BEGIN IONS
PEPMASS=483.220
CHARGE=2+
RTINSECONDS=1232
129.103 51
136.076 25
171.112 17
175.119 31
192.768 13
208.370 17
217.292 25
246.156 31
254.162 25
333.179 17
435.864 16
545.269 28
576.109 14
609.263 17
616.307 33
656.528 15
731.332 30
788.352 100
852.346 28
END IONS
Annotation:
* 171.11 = b2
* 175.12 = y1
* 246.16 = y2
* 545.27 = y5-CH4SO
* 609.26 = y5
* 731.33 = y7-CH4SO
* 788.35 = y8-CH4SO
* 852.35 = y8
Proposed peptides:
#1 IGDASM(ox)EAR, probability 99%
Share of listed intensity explained: 53%; Backbone bonds with an ion: 5 of 8; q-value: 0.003; Neutral mass: 964.425 Da; Peptide ends: one end was not made by the enzyme; Order taken from the database: D3-A4, S5-E7

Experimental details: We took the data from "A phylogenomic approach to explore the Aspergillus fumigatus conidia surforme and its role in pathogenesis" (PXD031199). Recorded for this sample: material: conidial surface peptides (trypsin shaving); medium: potato dextrose agar. Digestion protease: trypsin. Note that the instrument was Q Exactive HF.